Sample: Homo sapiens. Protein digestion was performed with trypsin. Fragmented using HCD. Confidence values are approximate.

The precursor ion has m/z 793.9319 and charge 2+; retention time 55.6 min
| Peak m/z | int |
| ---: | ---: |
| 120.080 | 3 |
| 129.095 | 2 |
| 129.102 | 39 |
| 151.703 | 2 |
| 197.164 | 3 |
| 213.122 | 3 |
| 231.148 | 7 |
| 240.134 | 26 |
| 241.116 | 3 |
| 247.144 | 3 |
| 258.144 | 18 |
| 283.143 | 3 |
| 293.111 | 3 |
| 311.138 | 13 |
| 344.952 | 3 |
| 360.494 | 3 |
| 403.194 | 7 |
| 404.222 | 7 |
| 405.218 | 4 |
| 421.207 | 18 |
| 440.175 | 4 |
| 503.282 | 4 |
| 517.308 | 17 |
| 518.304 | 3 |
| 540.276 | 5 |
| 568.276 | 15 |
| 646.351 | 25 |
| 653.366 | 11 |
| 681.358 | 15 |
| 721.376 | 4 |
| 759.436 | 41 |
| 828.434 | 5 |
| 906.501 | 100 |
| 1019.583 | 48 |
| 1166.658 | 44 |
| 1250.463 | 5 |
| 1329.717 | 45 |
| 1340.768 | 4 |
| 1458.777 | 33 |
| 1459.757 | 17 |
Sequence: KEYFIFLELATGR
Certainty: 99%
Modifications: none
Formula: C76H115N17O20
Error: -0.7 ppm
Cleavages seen: 8 of 12
Taxon: Homo sapiens
Fragment assignments: 906.50 y8 | 1019.58 y9 | 1329.72 y11 | 1166.66 y10 | 759.44 y7 | 240.13 b2-H2O | 646.35 y6 | 258.14 b2 | 421.21 b3 | 517.31 y5 | 568.28 b4 | 681.36 b5 | 311.14 int(YF) | 653.37 a5 | 403.19 b3-H2O | 404.22 y4 | 828.43 b6 | 503.28 int(IFLE) | 721.38 y12-NH3++ | 293.11 int(EY) | 283.14 int(YF-CO) | 241.12 b2-NH3 | 120.08 immonium F